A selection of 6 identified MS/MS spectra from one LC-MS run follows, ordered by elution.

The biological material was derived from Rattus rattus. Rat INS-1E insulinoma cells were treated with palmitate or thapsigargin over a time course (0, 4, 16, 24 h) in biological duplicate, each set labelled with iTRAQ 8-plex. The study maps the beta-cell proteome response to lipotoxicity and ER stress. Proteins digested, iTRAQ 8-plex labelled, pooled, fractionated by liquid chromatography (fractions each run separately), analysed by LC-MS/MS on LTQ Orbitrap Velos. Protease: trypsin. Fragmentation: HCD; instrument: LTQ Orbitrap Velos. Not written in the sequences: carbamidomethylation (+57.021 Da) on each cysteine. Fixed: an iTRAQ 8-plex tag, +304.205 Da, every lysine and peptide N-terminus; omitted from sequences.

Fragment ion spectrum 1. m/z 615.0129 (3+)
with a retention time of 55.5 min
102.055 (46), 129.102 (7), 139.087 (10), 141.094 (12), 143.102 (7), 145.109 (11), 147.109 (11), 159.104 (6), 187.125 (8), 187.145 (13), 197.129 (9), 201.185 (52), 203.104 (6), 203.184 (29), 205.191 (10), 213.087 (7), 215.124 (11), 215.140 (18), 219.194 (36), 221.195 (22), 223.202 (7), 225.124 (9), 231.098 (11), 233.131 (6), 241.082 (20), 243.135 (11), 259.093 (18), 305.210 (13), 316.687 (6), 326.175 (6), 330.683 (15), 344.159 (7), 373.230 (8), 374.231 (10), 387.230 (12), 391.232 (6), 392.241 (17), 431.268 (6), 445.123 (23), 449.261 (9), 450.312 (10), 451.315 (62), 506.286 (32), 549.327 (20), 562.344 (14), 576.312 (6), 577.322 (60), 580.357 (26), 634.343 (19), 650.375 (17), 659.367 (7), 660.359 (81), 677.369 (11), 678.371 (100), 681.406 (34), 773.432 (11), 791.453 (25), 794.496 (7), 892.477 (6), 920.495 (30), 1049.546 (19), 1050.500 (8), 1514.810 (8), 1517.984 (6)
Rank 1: SGGATIEELTEK
P(correct): 99%
Bond coverage: 11 of 11 | Measured neutral mass: 1842.017 Da | Stretches of unproven order: none
Peak labels: 102.055 immonium E; 187.145 int(TI-CO); 197.129 int(TI-H2O); 203.104 int(TE-CO); 213.087 int(TE-H2O); 215.140 int(TI); 225.124 int(IE-H2O); 231.098 int(TE); 241.082 int(EE-H2O); 243.135 int(IE); 259.093 int(EE); 305.210 whole tag; 392.241 b_1; 449.261 b_2; 451.315 y_1; 506.286 b_3; 549.327 a_4; 562.344 y_2-H2O; 577.322 b_4; 580.357 y_2; 650.375 a_5; 660.359 b_5-H2O; 678.371 b_5; 681.406 y_3; 773.432 b_6-H2O; 791.453 b_6; 794.496 y_4; 920.495 b_7; 1049.546 b_8

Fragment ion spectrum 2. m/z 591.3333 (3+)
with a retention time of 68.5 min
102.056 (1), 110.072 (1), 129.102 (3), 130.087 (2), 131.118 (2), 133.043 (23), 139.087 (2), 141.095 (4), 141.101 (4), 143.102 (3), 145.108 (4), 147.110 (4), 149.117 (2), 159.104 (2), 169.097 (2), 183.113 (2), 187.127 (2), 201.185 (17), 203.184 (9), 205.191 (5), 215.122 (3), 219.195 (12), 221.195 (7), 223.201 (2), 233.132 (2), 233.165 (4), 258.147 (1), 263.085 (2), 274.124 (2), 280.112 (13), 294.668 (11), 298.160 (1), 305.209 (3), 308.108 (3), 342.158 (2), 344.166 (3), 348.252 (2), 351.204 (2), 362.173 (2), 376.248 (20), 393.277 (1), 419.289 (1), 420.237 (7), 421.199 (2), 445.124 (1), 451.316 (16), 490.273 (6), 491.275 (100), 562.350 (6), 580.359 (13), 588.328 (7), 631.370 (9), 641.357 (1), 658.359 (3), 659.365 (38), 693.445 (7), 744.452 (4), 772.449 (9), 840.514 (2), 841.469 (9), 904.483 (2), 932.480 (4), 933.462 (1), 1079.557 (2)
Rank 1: ADPALCFLEK
P(correct): 99%
Bond coverage: 9 of 9 | Measured neutral mass: 1770.978 Da | Stretches of unproven order: none
Peak labels: 102.056 immonium E; 133.043 immonium C(cam); 141.101 int(PA-CO); 169.097 int(PA); 274.124 int(LC); 280.112 int(CF-CO); 305.209 whole tag; 308.108 int(CF); 348.252 a_1; 376.248 b_1; 451.316 y_1; 491.275 b_2; 562.350 y_2-H2O; 580.359 y_2; 588.328 b_3; 631.370 a_4; 641.357 y_8²⁺; 659.365 b_4; 693.445 y_3; 744.452 a_5; 772.449 b_5; 840.514 y_4; 904.483 a_6; 932.480 b_6; 1079.557 b_7

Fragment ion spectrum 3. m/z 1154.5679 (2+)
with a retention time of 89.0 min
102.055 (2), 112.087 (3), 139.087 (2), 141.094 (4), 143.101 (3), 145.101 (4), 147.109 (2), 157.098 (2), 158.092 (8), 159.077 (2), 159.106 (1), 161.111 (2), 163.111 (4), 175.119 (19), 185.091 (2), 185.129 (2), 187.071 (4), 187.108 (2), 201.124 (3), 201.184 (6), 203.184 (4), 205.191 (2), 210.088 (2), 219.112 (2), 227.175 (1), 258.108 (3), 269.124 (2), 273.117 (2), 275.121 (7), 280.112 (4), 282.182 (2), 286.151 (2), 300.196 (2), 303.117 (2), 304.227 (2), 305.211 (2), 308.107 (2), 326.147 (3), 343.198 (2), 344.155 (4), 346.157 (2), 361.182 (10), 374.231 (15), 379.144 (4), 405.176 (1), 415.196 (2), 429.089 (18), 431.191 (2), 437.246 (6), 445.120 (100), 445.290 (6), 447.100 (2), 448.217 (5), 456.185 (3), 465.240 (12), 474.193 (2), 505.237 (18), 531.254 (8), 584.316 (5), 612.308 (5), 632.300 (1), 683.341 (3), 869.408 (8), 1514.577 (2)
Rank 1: CFAADIISVLAM(ox)TM(ox)SGER
P(correct): 90%
Bond coverage: 7 of 17 | Measured neutral mass: 2307.121 Da | Stretches of unproven order: A4-D5, I6-M14, G16-E17
Peak labels: 102.055 immonium E; 112.087 immonium R-NH3; 158.092 y_1-NH3; 175.119 y_1; 258.108 int(AAD); 286.151 y_2-H2O; 305.211 whole tag; 344.155 y_3-NH3; 361.182 y_3; 405.176 int(FAAD); 431.191 y_4-NH3; 437.246 a_1; 448.217 y_4; 465.240 b_1; 531.254 y_5-CH4SO; 584.316 a_2; 612.308 b_2; 632.300 y_6-CH4SO; 683.341 b_3; 869.408 b_5

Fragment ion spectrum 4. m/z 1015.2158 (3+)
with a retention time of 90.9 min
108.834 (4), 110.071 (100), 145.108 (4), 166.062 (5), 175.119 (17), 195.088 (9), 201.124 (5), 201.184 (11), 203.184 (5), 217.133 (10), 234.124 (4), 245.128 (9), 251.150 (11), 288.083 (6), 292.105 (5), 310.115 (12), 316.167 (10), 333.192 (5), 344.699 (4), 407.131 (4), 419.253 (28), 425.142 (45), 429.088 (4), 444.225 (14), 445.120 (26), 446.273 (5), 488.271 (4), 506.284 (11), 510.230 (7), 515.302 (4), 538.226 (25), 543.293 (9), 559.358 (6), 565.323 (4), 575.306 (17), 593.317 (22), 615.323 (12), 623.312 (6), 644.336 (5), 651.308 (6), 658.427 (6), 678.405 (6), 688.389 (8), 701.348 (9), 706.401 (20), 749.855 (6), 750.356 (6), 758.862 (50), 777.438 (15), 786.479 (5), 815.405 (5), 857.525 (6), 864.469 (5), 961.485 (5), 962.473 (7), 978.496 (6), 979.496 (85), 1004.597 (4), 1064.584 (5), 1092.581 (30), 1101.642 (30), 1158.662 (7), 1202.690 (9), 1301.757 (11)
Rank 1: NSSIASDIHGDDLIVTPFAQVLASLR
P(correct): 99%
Bond coverage: 22 of 25 | Measured neutral mass: 3042.626 Da | Stretches of unproven order: G10-D11, A23-L25
Peak labels: 110.071 immonium H; 175.119 y_1; 195.088 int(HG); 201.124 int(SI); 217.133 int(PF-CO); 245.128 int(PF); 251.150 int(IH); 288.083 int(GDD); 310.115 int(HGD); 316.167 int(PFA); 419.253 b_1; 425.142 int(HGDD); 444.225 int(PFAQ); 446.273 y_4; 488.271 b_2-H2O; 506.284 b_2; 543.293 int(PFAQV); 559.358 y_5; 565.323 a_3; 575.306 b_3-H2O; 593.317 b_3; 615.323 b_9²⁺; 658.427 y_6; 678.405 a_4; 688.389 b_4-H2O; 701.348 b_11²⁺; 706.401 b_4; 749.855 b_12-H2O²⁺; 750.356 b_12-NH3²⁺; 758.862 b_12²⁺; 777.438 b_5; 786.479 y_7; 815.405 b_13²⁺; 857.525 y_8; 864.469 b_6; 961.485 b_7-H2O; 962.473 b_7-NH3; 979.496 b_7; 1004.597 y_9; 1064.584 a_8; 1092.581 b_8; 1101.642 y_10; 1202.690 y_11; 1301.757 y_12

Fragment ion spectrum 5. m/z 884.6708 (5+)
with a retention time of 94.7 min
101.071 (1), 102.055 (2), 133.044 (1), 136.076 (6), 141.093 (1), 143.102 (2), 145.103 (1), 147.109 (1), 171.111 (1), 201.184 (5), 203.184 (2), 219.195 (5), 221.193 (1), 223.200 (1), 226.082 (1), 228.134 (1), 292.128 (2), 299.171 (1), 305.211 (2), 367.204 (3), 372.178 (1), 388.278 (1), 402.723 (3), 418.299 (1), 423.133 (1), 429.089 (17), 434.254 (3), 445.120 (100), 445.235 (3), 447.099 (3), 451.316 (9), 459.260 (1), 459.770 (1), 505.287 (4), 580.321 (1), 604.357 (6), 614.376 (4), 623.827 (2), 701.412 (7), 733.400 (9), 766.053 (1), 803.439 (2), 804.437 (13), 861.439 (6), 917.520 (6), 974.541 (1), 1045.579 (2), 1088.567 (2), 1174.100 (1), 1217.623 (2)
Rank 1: EAVEAIQNSTSIKYNLEELYQAVENLCSYK
P(correct): 90%
Bond coverage: 12 of 29 | Measured neutral mass: 4418.318 Da | Stretches of unproven order: N8-E24, N25-L26
Peak labels: 101.071 immonium Q; 102.055 immonium E; 133.044 immonium C(cam); 136.076 immonium Y; 299.171 int(QAV); 305.211 whole tag; 372.178 int(LEE); 434.254 b_1; 451.316 y_1; 505.287 b_2; 604.357 b_3; 614.376 y_2; 701.412 y_3; 733.400 b_4; 804.437 b_5; 861.439 y_4; 917.520 b_6; 1045.579 b_7; 1088.567 y_6

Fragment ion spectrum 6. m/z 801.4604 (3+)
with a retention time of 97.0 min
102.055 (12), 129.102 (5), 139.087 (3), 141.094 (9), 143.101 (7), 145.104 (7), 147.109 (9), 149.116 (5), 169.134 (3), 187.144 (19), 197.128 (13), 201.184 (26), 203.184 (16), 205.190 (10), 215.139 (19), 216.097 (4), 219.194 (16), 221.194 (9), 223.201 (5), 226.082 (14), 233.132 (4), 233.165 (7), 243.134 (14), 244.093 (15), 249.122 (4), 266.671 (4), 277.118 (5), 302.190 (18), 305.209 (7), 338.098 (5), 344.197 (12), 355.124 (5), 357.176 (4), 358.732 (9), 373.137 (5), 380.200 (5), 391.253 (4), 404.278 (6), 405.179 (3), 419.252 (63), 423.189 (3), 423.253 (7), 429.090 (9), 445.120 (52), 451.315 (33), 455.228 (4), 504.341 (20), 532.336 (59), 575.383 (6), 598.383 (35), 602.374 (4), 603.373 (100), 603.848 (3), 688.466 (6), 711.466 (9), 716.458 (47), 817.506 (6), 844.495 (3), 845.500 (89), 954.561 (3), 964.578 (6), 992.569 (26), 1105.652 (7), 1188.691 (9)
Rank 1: NIAIEFLTLENEIFK
P(correct): 99%
Bond coverage: 10 of 14 | Measured neutral mass: 2401.359 Da | Stretches of unproven order: T8-E12
Peak labels: 102.055 immonium E; 187.144 int(LT-CO); 197.128 int(LT-H2O); 215.139 int(LT); 216.097 int(EN-CO); 226.082 int(EN-H2O); 243.134 int(IE); 244.093 int(EN); 249.122 int(EF-CO); 277.118 int(EF); 305.209 whole tag; 355.124 int(ENE-H2O); 357.176 int(LEN); 373.137 int(ENE); 419.252 b_1; 451.315 y_1; 504.341 a_2; 532.336 b_2; 575.383 a_3; 598.383 y_2; 603.373 b_3; 688.466 a_4; 711.466 y_3; 716.458 b_4; 817.506 a_5; 845.500 b_5; 964.578 a_6; 992.569 b_6; 1105.652 b_7; 1188.691 b_8-H2O